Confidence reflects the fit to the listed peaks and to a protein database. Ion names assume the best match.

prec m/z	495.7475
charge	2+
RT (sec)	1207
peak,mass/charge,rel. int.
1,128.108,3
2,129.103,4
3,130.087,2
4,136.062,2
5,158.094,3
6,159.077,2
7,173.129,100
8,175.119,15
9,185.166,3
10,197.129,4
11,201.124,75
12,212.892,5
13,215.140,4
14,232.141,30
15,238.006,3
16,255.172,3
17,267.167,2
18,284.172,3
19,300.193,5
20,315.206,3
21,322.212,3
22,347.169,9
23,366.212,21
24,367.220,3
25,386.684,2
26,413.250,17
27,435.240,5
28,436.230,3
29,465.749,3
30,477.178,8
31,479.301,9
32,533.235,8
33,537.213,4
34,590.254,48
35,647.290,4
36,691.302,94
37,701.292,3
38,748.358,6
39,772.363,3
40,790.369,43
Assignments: 175.119 (y1) | 232.141 (y2) | 347.169 (y3) | 533.235 (y5) | 590.254 (y6) | 691.302 (y7) | 790.369 (y8) | 201.124 (b2) | 300.193 (b3) | 158.094 (y1-NH3) | 772.363 (y8-H2O) | 386.684 (y8-H2O++) | 173.129 (a2) | 159.077 (TG internal)
Proposed sequence: SLVTGGEDGR
Assignment confidence: 99%
Alternative assignments: none found
Mods: none
Monoisotopic mass: 989.4778 Da
Mass error: +2.7 ppm
Share of listed intensity explained: 77%
Source protein: WD-repeat family protein (BruAb2_0246, Q579K1)
Residues: 59-68
Protein's organism: Brucella abortus
Neutral mass: 989.480 Da
Order not shown by the fragments: S1-L2, G6-E7

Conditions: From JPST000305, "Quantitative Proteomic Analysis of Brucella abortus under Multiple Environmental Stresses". The analysed material came from Brucella abortus. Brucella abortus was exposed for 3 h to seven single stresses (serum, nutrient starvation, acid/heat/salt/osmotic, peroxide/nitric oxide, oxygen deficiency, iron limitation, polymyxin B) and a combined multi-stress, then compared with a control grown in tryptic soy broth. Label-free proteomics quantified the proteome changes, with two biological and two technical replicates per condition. Sample conditions: strain: 104-M; material: cells. Proteins were subjected to digestion with trypsin. Tandem mass spectra were obtained on Q Exactive.